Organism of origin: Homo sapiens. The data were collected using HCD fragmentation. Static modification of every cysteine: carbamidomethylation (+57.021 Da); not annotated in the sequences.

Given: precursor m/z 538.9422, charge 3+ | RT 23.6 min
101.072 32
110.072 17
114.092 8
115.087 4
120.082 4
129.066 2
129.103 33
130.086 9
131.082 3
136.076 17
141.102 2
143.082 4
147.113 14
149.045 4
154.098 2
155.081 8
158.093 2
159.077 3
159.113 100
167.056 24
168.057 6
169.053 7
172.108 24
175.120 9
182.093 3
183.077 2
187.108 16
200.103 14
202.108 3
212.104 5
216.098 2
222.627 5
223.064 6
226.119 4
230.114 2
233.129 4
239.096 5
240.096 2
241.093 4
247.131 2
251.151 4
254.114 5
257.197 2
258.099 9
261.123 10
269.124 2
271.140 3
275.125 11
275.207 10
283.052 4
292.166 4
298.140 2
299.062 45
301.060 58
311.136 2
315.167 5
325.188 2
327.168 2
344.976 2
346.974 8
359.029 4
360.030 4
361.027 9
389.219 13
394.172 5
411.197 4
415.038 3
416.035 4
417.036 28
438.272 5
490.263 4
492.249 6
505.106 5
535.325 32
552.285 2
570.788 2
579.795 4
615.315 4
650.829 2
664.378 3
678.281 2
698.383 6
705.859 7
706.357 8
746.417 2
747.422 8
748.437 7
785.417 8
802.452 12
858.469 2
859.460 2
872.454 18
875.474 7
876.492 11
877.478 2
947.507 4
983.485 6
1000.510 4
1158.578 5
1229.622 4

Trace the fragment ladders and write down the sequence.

Neutral precursor mass: 1613.805 Da, from m/z 538.9422 at charge 3+.

For the y series, read from the C-terminus and start from water plus a proton (19.018):
y1 147.113: +128.095 = K
y2 275.207: +128.094 = K
y3 438.272: +163.065 = Y
y4 535.325: +97.053 = P
y5 698.383: +163.058 = Y
y6 785.417: +87.034 = S
y7 872.454: +87.037 = S
y8 1000.510: +128.056 = Q
y10 1158.578: +158.068 = possibly A + S, or G + T
y11 1229.622: +71.044 = A
Remainder from the last y ion to MH+: 385.19 = residues left unassigned

b ions: N-terminus first, starting mass one proton (1.007):
b2 187.108: +186.101 = possibly S + V
b3 315.167: +128.059 = Q
b? 615.315: +300.148 = residues left unassigned

The complement of y 1229.622 lies 71.03 from b 315.167: A

Putting the steps together: <gap 186.101>QAA<gap 158.068>QSSYPYKK. This is not a full sequence.

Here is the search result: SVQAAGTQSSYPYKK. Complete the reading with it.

SV weighs 186.100, for the gap of 186.101.
GT weighs 158.069, for the gap of 158.068.
Peptide mass: 1613.805 Da (calculated).

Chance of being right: 0.99
Annotation: 147.11 is y1; 275.21 is y2; 438.27 is y3; 535.33 is y4; 698.38 is y5; 785.42 is y6; 872.45 is y7; 1000.51 is y8; 1158.58 is y10; 579.80 is y10++; 1229.62 is y11; 650.83 is y12++; 187.11 is b2; 315.17 is b3; 615.32 is b7; 129.10 is y1-H2O; 130.09 is y1-NH3; 257.20 is y2-H2O; 983.49 is y8-NH3; 492.25 is y8-NH3++; 570.79 is y10-H2O++; 705.86 is y13-H2O++; 298.14 is b3-NH3; 159.11 is a2; 200.10 is AAG internal; 212.10 is AGT-H2O internal; 230.11 is AGT internal; 271.14 is QAA internal; 389.22 is PYK internal; 552.29 is YPYK internal; 101.07 is imm. Q; 136.08 is imm. Y; 706.36 is y13-H2O++ isotope